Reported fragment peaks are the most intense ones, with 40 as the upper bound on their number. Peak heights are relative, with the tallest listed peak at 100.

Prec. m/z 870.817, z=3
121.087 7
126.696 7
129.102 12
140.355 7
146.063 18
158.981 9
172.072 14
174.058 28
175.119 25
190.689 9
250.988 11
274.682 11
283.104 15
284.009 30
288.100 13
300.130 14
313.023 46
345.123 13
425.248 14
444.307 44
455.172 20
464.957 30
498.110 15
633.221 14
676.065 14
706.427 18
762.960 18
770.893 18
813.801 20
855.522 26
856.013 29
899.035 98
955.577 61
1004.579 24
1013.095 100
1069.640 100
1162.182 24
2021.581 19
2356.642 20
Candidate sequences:
  (ac)-MNGQLDLSGKLIIKAQLGEDIRR - near certain, 99%
Modified residues: acetylation on the N-terminus
Protein: Protein TFG (TFG, Q92734)
Protein positions: 1-23
Taxon: Homo sapiens
Order taken from the database: G9-K10, I12-D20, I21-R22
Annotated peaks: a1 (146.063) | internal NG (172.072) | b1 (174.058) | y1 (175.119) | b2 (288.100) | internal NGQ (300.130) | b3 (345.123) | y3 (444.307) | b4-H2O (455.172) | y12++ (706.427) | y13++ (762.960) | y15++ (855.522) | y16++ (899.035) | y17++ (955.577) | y18-NH3++ (1004.579) | y18++ (1013.095) | y19++ (1069.640) | y21++ (1162.182)

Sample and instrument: The sample material stems from Homo sapiens. Digest: trypsin. Fragmentation by HCD.